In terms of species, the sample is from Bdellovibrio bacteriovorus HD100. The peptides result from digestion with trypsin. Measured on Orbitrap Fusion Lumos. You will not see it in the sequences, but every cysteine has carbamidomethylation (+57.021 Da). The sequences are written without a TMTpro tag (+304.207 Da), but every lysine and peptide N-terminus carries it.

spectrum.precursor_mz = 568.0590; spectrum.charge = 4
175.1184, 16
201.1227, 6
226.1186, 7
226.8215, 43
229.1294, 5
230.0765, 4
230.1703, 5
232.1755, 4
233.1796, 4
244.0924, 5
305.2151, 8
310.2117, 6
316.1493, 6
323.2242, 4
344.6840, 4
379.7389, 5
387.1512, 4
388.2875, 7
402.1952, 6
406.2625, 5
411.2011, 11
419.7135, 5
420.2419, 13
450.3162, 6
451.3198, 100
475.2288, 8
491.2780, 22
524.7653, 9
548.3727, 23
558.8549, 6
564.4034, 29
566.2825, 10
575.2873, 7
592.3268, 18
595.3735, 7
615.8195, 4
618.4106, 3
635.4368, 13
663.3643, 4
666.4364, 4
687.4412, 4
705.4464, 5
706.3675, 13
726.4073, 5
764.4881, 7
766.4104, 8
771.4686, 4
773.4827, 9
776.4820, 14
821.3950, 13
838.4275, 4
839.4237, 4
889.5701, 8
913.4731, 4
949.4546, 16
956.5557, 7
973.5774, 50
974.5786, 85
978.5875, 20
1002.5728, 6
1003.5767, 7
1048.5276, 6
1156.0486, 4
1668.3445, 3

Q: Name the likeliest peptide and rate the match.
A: DATNDQVTVDAAEAIK
Certainty: very high, 99%
Not ruled out: none found

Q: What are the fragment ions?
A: {"451.3198": "y1 +K", "564.4034": "y2 +I", "635.4368": "y3 +A", "764.4881": "y4 +E", "420.2419": "b1 +D", "491.2780": "b2 +A", "592.3268": "b3 +T", "706.3675": "b4 +N", "821.3950": "b5 +D", "949.4546": "b6 +Q", "1048.5276": "b7 +V", "618.4106": "y3-17", "1003.5767": "y7-18", "316.1493": "internal TVD", "387.1512": "internal DAAE", "305.2151": "whole tag"}

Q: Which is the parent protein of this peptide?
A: Isocitrate dehydrogenase [NADP] (icdA, Q6MH39), residues 50 to 65.